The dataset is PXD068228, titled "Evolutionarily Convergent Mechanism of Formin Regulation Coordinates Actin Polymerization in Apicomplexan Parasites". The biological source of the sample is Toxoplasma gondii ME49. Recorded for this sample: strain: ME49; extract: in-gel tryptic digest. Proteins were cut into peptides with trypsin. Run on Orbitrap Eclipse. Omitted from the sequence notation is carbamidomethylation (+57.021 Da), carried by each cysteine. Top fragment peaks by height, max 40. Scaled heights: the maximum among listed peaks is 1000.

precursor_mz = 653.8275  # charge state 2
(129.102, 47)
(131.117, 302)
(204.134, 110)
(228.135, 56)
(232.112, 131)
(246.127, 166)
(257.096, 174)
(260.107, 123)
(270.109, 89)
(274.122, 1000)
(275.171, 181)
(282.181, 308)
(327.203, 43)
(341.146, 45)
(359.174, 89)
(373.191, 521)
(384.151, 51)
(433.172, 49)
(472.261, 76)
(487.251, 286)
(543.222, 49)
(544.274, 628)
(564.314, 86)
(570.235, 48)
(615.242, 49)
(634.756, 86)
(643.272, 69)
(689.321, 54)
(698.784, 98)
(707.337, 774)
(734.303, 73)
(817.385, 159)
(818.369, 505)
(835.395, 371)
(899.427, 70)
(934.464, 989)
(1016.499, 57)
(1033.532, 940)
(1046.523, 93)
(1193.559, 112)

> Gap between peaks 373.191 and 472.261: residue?
With a residue mass of 99.068, valine (V) matches the gap of 99.070.

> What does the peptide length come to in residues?
Length: 12 residues.

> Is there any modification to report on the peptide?
Modifications to report: none.

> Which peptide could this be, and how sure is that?
1. LCVVQYGPDAGK, almost certain

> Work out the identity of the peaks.
ion	m/z
y2	204.134
y3	275.171
y5	487.251
y6	544.274
y7	707.337
y8	835.395
y9	934.464
y10	1033.532
y11	1193.559
b2	274.122
b3	373.191
b4	472.261
y1-18	129.102
y7-18	689.321
y8-18	817.385
y8-17	818.369
y10-17	1016.499
a2	246.127
int VQ	228.135
int CV-28	232.112
int CV	260.107
int GPD	270.109
int VVQ	327.203
int GPDA	341.146
int CVV	359.174
int YGPD	433.172

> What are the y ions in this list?
y2, y3, y5, y6, y7, y8, y9, y10 and y11.

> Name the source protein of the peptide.
Ribosomal protein RPL14 (RPL14, A0A125YYV8), residues 13 to 24.

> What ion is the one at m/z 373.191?
The ion b3 accounts for m/z 373.191: the first 3 residues (LCV), charge 1+.

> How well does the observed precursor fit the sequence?
With a calculated m/z of 653.8266, the error comes to +1.3 ppm.